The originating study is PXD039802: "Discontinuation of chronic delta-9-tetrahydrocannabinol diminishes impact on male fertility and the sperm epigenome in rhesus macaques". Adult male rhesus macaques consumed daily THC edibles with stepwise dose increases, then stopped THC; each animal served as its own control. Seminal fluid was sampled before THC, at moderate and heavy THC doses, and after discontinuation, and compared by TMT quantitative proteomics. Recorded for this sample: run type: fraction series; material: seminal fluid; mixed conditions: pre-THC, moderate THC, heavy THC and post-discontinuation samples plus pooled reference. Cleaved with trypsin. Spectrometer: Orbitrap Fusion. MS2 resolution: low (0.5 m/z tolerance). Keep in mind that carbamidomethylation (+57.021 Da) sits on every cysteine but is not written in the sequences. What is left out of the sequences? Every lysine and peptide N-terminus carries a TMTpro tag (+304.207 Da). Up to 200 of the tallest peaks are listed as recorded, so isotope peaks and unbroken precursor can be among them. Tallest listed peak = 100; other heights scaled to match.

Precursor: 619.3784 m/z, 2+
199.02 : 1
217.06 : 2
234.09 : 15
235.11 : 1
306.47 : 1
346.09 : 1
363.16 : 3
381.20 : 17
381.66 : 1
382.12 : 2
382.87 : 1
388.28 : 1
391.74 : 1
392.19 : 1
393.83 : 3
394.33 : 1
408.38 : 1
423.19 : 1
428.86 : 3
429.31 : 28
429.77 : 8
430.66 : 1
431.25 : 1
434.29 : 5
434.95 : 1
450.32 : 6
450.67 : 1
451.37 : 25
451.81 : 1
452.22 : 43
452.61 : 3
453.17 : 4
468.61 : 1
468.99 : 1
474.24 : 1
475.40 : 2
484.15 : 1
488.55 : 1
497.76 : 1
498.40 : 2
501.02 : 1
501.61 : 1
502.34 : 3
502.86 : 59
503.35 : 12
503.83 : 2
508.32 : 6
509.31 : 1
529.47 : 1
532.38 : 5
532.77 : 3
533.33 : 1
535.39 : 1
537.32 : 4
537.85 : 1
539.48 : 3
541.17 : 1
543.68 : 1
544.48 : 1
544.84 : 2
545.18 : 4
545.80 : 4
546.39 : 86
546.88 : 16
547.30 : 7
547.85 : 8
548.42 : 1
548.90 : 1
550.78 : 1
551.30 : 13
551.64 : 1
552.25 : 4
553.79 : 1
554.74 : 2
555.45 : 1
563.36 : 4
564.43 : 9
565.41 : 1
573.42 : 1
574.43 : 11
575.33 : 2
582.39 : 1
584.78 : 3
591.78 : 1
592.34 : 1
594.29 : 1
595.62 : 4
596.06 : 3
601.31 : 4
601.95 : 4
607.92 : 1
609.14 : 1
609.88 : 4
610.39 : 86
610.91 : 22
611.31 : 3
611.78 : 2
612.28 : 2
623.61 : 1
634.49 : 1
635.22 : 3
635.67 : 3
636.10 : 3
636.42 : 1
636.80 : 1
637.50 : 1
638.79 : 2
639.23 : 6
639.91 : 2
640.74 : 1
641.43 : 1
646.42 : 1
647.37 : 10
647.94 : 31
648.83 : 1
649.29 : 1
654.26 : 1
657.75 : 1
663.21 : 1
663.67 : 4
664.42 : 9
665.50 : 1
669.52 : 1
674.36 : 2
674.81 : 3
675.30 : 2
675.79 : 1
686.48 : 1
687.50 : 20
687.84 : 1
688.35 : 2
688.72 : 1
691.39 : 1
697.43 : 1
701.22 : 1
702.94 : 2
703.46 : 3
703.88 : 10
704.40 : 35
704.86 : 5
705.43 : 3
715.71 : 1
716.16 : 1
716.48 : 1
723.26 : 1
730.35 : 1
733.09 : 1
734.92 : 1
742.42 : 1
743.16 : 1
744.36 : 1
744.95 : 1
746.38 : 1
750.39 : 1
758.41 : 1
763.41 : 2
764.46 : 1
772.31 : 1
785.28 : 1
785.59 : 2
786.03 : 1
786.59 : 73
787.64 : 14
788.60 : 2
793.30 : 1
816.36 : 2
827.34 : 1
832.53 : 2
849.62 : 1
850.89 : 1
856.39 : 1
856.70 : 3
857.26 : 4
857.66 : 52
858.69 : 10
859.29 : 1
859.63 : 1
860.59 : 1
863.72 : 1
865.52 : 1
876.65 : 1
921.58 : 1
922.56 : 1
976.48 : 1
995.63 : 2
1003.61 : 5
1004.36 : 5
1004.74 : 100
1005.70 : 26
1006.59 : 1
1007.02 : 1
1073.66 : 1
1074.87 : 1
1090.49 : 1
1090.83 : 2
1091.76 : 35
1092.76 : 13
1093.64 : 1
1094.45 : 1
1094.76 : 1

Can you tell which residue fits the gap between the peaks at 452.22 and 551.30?
It works out to 99.08, which fits valine (V) (residue mass 99.07).

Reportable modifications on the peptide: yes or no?
Negative.

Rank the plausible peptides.
GLVLVAFSQ
Estimated confidence: 99%
Not ruled out: nothing close

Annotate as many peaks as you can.
234.09: y_2; 381.20: y_3; 452.22: y_4; 551.30: y_5; 664.42: y_6; 763.41: y_7; 475.40: b_2; 574.43: b_3; 687.50: b_4; 786.59: b_5; 857.66: b_6; 1004.74: b_7; 1091.76: b_8; 363.16: y_3-H2O; 434.29: y_4-H2O; 647.37: y_6-NH3; 546.39: a_3; 610.39: precursor-H2O 2+; 575.33: b_3 iso1; 665.50: y_6 iso1; 764.46: y_7 iso1; 787.64: b_5 iso1; 858.69: b_6 iso1; 1005.70: b_7 iso1; 1092.76: b_8 iso1

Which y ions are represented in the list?
y2, y3, y4, y5, y6 and y7.